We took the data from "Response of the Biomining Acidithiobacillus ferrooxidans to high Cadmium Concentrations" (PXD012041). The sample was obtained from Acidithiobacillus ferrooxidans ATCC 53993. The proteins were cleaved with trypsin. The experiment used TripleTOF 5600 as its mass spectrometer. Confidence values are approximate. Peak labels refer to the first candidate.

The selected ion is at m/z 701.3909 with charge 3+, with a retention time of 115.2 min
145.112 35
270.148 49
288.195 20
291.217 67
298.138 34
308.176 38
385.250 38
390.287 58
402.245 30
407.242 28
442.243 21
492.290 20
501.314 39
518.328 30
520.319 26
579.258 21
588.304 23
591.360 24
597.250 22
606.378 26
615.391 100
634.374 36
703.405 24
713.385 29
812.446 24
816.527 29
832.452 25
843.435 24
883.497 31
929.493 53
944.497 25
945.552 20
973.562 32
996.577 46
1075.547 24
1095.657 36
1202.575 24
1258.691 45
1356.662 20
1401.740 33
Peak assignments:
703.405 y(6)
832.452 y(7)
929.493 y(8)
634.374 b(4)
973.562 b(7)
606.378 a(4)
945.552 a(7)
Peptide: (+144.10)-RAYVPLELSPESLSIQR, highly likely
Mods: an iTRAQ 4-plex tag on the N-terminus
Cleavages seen: 5 of 16
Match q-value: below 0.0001
Species: Acidithiobacillus ferrooxidans
Neutral mass: 2101.151 Da